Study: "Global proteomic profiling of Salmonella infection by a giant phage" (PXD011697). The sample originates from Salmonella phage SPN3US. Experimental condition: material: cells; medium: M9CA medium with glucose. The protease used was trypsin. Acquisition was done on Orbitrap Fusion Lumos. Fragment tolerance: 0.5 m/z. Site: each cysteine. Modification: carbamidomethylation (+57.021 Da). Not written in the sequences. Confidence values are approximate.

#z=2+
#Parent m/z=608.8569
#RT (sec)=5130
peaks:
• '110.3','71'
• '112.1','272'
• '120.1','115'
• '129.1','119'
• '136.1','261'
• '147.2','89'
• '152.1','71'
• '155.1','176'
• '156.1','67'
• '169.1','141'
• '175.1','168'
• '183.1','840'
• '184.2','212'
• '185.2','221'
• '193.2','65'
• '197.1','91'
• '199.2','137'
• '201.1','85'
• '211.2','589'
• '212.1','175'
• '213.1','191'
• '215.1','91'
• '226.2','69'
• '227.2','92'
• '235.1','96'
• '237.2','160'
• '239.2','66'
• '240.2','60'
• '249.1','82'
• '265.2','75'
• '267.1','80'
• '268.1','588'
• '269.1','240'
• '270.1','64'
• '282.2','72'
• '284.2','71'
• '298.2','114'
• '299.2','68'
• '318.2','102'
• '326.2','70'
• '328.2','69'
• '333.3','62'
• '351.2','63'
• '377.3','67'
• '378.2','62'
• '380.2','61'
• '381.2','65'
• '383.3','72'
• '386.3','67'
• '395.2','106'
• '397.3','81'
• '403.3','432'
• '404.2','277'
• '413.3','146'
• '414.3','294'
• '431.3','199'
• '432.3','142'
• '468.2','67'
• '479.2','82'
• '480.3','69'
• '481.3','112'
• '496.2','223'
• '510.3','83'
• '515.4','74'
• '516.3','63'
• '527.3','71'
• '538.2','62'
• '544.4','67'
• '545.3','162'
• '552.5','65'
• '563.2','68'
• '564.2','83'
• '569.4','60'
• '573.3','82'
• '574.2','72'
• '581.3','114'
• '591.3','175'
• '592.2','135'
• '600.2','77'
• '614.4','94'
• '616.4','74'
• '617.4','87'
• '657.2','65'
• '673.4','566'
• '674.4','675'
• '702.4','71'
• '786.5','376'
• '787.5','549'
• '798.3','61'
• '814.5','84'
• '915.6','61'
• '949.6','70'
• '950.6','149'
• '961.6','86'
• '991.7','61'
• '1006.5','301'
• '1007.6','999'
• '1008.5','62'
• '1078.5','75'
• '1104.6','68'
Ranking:
* [+26.0157]-IAGYLGTLNLR, probability 65%
* something else, probability 35%
Annotation: 183.1 [a2] | 211.2 [b2] | 268.1 [b3] | 673.4 [y6] | 403.3 [a4] | 786.5 [y7] | 1006.5 [y9] | 112.1 [a1] | 136.1 [immonium Y] | 431.3 [b4] | 175.1 [y1] | 413.3 [b4-H2O] | 616.4 [y5] | 515.4 [y4] | 702.4 [b7] | 949.6 [y8] | 544.4 [b5] | 193.2 [b2-H2O]